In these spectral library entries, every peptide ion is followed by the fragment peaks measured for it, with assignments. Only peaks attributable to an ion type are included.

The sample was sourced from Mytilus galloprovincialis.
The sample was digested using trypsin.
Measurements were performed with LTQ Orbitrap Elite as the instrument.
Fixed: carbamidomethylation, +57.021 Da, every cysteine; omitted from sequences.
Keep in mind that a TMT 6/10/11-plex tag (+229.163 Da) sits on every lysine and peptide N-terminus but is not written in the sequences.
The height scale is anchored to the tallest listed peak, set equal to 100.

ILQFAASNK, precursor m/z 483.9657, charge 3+
{120.0809, 90} <imm. F>, {230.1707, 58} <intact tag>, {343.2537, 15} <b1>, {456.3400, 44} <b2>, {577.3474, 52} <y3>,
{584.3959, 100} <b3>, {648.3926, 30} <y4>, {731.4688, 22} <b4>
Confidence in the match: 0.99

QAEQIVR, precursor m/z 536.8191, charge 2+
{101.0701, 15} <imm. Q>, {102.0551, 10} <imm. E>, {158.0929, 11} <y1-NH3>, {175.1191, 71} <y1>, {230.1700, 62} <intact tag>,
{257.1607, 15} <y2-NH3>, {330.2338, 13} <a1>, {358.2289, 19} <b1>, {429.2657, 19} <b2>, {515.3306, 17} <y4>,
{558.3080, 43} <b3>, {658.3703, 19} <a4>, {686.3671, 100} <b4>, {715.4127, 29} <y6>, {799.4520, 37} <b5>
Confidence in the match: 0.99

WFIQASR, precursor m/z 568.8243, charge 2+
{101.0708, 6} <imm. Q>, {120.0808, 26} <imm. F>, {159.0920, 9} <imm. W>, {175.1184, 29} <y1>, {230.1700, 100} <intact tag>,
{245.1241, 6} <y2-NH3>, {315.1762, 19} <y3-H2O>, {388.2540, 10} <a1>, {416.2506, 27} <b1>, {444.2202, 6} <y4-NH3>,
{535.3229, 8} <a2>, {563.3173, 45} <b2>, {574.3281, 6} <y5>, {676.4026, 49} <b3>, {721.4000, 29} <y6>,
{804.4627, 13} <b4>
Confidence in the match: 0.98